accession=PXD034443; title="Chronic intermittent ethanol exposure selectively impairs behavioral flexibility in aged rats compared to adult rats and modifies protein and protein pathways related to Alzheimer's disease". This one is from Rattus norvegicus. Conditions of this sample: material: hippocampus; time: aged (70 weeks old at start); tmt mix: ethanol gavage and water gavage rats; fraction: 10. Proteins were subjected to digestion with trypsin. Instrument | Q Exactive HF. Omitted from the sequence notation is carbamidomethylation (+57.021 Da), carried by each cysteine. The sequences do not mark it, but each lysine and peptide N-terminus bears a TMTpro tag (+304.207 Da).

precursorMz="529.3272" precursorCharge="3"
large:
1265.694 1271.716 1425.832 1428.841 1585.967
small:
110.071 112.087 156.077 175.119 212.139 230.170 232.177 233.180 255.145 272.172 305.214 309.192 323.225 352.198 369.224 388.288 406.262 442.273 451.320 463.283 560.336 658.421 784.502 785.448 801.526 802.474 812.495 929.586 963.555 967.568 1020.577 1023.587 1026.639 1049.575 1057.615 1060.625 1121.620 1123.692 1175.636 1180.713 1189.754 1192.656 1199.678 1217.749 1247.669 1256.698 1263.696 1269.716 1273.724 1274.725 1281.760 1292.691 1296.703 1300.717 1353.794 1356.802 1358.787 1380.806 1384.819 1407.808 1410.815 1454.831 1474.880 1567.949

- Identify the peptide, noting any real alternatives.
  {"TGPPQKPPR": "secure, 99%"}

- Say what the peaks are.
  112.087 (immonium R-NH3); 175.119 (y1); 255.145 (y2-NH3); 272.172 (y2); 305.214 (whole tag); 352.198 (y3-NH3); 369.224 (y3); 406.262 (b1); 463.283 (b2); 560.336 (b3); 784.502 (y4-NH3); 785.448 (b5); 801.526 (y4); 929.586 (y5); 1026.639 (y6); 1123.692 (y7); 1180.713 (y8); 1189.754 (a6); 1217.749 (b6); 1585.967 (p)

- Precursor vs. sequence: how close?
  Error 0.0 ppm vs. calculated m/z 529.3272.

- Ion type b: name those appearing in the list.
  b1, b2, b3, b5 and b6.